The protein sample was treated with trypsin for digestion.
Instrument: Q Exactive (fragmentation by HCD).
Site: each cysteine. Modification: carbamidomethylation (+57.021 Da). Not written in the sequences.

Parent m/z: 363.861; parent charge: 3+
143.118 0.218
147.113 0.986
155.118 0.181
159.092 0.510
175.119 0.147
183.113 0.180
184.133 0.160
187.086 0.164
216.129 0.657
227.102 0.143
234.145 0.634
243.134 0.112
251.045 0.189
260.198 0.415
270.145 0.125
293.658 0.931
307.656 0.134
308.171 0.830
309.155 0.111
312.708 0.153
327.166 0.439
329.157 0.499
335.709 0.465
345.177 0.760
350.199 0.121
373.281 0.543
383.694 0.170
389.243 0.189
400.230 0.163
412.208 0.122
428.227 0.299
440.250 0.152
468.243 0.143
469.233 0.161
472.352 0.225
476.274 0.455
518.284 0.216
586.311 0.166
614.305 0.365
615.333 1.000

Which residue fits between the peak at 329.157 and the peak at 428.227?
The spacing of 99.070 matches valine (V), whose residue mass is 99.068.

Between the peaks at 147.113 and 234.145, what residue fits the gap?
Peak-to-peak difference 87.032; matches serine (S), residue mass 87.032.

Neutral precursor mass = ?
The neutral mass is 1088.561 Da, from (m/z − 1.00728) × 3.

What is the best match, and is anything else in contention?
1. GDRVWLESK [very high]

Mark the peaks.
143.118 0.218 unassigned
147.113 0.986 y1
155.118 0.181 unassigned
159.092 0.510 imm. W
175.119 0.147 unassigned
183.113 0.180 unassigned
184.133 0.160 unassigned
187.086 0.164 unassigned
216.129 0.657 unassigned
227.102 0.143 unassigned
234.145 0.634 y2
243.134 0.112 unassigned
251.045 0.189 unassigned
260.198 0.415 unassigned
270.145 0.125 unassigned
293.658 0.931 unassigned
307.656 0.134 b5++
308.171 0.830 unassigned
309.155 0.111 unassigned
312.708 0.153 unassigned
327.166 0.439 unassigned
329.157 0.499 b3
335.709 0.465 unassigned
345.177 0.760 y3-H2O
350.199 0.121 unassigned
373.281 0.543 unassigned
383.694 0.170 unassigned
389.243 0.189 unassigned
400.230 0.163 a4
412.208 0.122 unassigned
428.227 0.299 b4
440.250 0.152 unassigned
468.243 0.143 unassigned
469.233 0.161 unassigned
472.352 0.225 unassigned
476.274 0.455 y4
518.284 0.216 unassigned
586.311 0.166 a5
614.305 0.365 b5
615.333 1.000 unassigned

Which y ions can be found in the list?
y1, y2 and y4.

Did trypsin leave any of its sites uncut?
Missed sites: 1, after R3.

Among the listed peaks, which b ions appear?
b3, b4 and b5.